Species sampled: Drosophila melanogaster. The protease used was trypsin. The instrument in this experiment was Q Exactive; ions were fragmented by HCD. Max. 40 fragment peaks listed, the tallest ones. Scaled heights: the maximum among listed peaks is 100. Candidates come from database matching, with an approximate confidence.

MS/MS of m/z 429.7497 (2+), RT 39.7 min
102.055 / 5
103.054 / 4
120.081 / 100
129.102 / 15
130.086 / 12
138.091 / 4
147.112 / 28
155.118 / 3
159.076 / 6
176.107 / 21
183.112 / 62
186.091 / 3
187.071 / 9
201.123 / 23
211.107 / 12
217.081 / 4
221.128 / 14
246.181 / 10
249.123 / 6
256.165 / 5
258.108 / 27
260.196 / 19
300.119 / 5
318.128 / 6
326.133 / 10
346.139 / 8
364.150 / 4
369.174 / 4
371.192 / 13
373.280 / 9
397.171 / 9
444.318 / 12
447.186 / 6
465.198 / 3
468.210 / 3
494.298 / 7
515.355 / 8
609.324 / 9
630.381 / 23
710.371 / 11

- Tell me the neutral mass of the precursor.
  The calculation (m/z − 1.00728) × 2 returns 857.485 Da.

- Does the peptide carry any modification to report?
  None.

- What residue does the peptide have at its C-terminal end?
  It is lysine (K).

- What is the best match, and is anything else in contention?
  EVDAALLK
How sure: 99%
Next best: n/a

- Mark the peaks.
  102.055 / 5 a1
103.054 / 4 ?
120.081 / 100 ?
129.102 / 15 y1-H2O
130.086 / 12 y1-NH3
138.091 / 4 ?
147.112 / 28 y1
155.118 / 3 ?
159.076 / 6 ?
176.107 / 21 ?
183.112 / 62 ?
186.091 / 3 ?
187.071 / 9 ?
201.123 / 23 a2
211.107 / 12 b2-H2O
217.081 / 4 ?
221.128 / 14 ?
246.181 / 10 ?
249.123 / 6 ?
256.165 / 5 int. AAL
258.108 / 27 int. DAA
260.196 / 19 y2
300.119 / 5 ?
318.128 / 6 ?
326.133 / 10 b3-H2O
346.139 / 8 ?
364.150 / 4 ?
369.174 / 4 ?
371.192 / 13 int. DAAL
373.280 / 9 y3
397.171 / 9 b4-H2O
444.318 / 12 y4
447.186 / 6 ?
465.198 / 3 ?
468.210 / 3 b5-H2O
494.298 / 7 ?
515.355 / 8 y5
609.324 / 9 ?
630.381 / 23 y6
710.371 / 11 ?

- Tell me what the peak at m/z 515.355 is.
  m/z 515.355 is identified as y5, representing the last 5 residues (AALLK), charge 1+.

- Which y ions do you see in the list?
  y1, y2, y3, y4, y5 and y6.

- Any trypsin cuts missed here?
  Count: 0.

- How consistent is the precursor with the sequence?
  m/z (calc) = 429.7502; error = -1.1 ppm.